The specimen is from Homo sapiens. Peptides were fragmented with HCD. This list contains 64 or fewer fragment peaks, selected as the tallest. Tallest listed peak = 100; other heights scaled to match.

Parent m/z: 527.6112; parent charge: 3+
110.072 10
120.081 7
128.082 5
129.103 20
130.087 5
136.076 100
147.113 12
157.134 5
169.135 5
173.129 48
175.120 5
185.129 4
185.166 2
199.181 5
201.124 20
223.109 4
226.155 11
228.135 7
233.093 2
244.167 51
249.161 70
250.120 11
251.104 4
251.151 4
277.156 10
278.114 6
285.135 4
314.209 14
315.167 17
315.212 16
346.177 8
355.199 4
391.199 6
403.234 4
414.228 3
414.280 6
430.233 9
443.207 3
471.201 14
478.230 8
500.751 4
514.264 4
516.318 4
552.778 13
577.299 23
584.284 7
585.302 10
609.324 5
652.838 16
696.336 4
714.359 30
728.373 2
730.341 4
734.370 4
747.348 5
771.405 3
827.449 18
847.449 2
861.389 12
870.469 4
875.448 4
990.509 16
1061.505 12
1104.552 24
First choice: LYSINYLHFGEPK (secure, 99%)
PTMs: none
Theoretical neutral mass: 1579.8035 Da
Backbone bonds with an ion: 11 of 12
Measured neutral mass: 1579.812 Da
Fragment matches: 147.113 is y1 | 244.167 is y2 | 430.233 is y4 | 577.299 is y5 | 714.359 is y6 | 827.449 is y7 | 414.228 is y7++ | 990.509 is y8 | 1104.552 is y9 | 552.778 is y9++ | 609.324 is y10++ | 652.838 is y11++ | 734.370 is y12++ | 277.156 is b2 | 129.103 is y1-H2O | 130.087 is y1-NH3 | 226.155 is y2-H2O | 355.199 is y3-H2O | 346.177 is b3-H2O | 249.161 is a2 | 173.129 is int(SI-CO) | 201.124 is int(SI) | 223.109 is int(YS-CO) | 228.135 is int(IN) | 233.093 is int(YS-H2O) | 250.120 is int(NY-CO) | 251.104 is int(YS) | 251.151 is int(LH) | 278.114 is int(NY) | 285.135 is int(HF) | 315.167 is int(SIN) | 391.199 is int(INY) | 471.201 is int(HFGE) | 478.230 is int(YSIN) | 110.072 is imm H | 120.081 is imm F | 136.076 is imm Y